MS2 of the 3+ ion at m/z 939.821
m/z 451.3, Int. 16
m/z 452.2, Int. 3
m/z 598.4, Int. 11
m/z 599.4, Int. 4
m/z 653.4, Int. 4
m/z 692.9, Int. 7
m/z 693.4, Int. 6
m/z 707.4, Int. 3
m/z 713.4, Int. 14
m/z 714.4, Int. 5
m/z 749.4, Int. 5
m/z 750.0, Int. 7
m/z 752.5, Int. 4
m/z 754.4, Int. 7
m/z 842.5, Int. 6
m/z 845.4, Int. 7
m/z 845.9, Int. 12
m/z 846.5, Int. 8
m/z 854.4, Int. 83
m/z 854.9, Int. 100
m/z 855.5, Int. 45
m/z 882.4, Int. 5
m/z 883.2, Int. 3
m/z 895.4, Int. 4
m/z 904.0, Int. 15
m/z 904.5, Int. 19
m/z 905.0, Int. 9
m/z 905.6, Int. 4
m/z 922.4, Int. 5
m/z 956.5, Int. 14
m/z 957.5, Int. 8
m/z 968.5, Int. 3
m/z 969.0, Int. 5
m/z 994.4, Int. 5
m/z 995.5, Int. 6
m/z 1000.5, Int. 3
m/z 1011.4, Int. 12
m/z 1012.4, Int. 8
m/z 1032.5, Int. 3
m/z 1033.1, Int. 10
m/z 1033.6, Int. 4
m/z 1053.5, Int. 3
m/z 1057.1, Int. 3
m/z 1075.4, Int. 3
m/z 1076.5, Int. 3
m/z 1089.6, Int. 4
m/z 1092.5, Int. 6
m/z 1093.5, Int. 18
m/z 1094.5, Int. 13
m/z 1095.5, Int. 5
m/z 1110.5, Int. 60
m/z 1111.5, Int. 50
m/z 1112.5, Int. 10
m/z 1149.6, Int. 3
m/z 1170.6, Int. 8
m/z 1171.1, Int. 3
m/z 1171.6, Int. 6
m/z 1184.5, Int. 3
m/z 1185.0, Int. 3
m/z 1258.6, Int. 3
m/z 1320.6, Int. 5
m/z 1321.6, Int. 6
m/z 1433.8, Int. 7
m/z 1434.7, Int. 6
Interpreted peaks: y1 +K[TMTpro] at 451.3 | y2 +F at 598.4 | y3 +D at 713.4 | y4 +E at 842.5 | y5 +N at 956.5 | y7 +DV at 1170.6 | y9 2+ +TL at 692.9 | y10 2+ +L at 749.4 | y12 2+ +PI at 854.9 | y13 2+ +V at 904.5 | y14 2+ +E at 968.5 | y15 2+ +Q at 1033.1 | b6 at 754.4 | b7 +Q at 882.4 | b8 +E at 1011.4 | b11 +VPI at 1320.6 | b12 +L at 1433.8 | b8-NH3 at 994.4 | b9-H2O at 1092.5 | b9-NH3 at 1093.5 | y12-NH3 2+ or y12-H2O 2+ at 845.9 | b9 or b19 2+ at 1110.5 | y1 isotope at 452.2 | y2 isotope at 599.4 | y3 isotope at 714.4 | b7 isotope at 883.2 | y5 isotope at 957.5 | b8 isotope at 1012.4 | b9-NH3 isotope at 1094.5 | b12 isotope at 1434.7
Hits:
1. TNFDYLQEVPILTLDVNEDFK[TMTpro] (very high)
Modifications: a TMTpro tag on K21 | Chemical formula: C123[13C]7H198N26[15N]2O41 | Matched intensity: 55% | Bonds covered: 12 of 20 | Protein: Deoxycytidine kinase (DCK, P27707) | Residues: 223-243 | Taxon: Homo sapiens | Precursor neutral mass: 2816.441 Da | Residues whose order the peaks leave open: T1-L6, P10-I11, T13-L14, D15-V16

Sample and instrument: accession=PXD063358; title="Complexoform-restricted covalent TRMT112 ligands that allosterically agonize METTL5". Species: Homo sapiens. Recorded for this sample: strain: Ramos; material: cells; extract: streptavidin enrichment of probe-labelled proteins (protein-directed ABPP); method: TMT multiplex, MS3, Orbitrap; multiplexed conditions: DMSO or competitors FWG-1A, FWG-1B, FWG-2A, FWG-2B (50 µM, 3 h) followed by alkyne probes FWG-3A, FWG-3B, FWG-4A, FWG-4B (10 µM, 1 h); fraction: 06. Protease used: trypsin. Fragmentation | CID. MS2 resolution: low (0.5 m/z tolerance).